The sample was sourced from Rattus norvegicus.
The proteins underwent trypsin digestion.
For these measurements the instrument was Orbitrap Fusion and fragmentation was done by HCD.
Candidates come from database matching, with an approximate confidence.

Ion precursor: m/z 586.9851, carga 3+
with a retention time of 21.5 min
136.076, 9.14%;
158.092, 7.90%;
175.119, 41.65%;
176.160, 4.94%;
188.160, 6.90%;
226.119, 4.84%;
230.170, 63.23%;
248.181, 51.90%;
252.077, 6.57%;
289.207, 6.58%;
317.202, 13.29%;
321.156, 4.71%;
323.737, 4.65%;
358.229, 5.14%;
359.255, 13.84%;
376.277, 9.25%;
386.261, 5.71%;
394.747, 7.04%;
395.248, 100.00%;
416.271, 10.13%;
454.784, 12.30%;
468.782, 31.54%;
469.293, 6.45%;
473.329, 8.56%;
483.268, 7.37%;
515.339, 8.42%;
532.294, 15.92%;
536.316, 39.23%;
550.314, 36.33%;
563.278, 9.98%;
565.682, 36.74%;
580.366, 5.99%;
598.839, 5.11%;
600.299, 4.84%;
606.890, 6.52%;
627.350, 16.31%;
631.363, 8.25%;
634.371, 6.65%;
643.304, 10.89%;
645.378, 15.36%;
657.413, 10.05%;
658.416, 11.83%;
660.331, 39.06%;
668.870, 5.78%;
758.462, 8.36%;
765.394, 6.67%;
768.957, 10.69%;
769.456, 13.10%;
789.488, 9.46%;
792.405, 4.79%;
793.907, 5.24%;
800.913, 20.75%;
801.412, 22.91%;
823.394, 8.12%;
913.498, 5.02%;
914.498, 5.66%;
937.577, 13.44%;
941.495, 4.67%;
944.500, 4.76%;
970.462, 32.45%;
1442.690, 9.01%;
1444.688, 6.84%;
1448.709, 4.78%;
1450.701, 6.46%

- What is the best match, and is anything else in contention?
  (tmt)-SK(tmt)DFYPGTTER [0.99]

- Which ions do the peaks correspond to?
  136.076  imm Y
158.092  y1-NH3+
175.119  y1+
230.170  cleaved tag
289.207  a1+
317.202  b1+
395.248  b3++
468.782  b4++
550.314  b5++
563.278  y5+
598.839  b6++
627.350  b7++
643.304  y6-NH3+
660.331  y6+
668.870  b8-H2O++
789.488  b3+
823.394  y7+
970.462  y8+

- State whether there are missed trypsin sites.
  1 in total, after K2.

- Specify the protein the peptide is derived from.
  RNA-binding protein Nova-1 (Nova1, Q80WA4), residues 87 to 97; it is shared, with other genes numbering 1.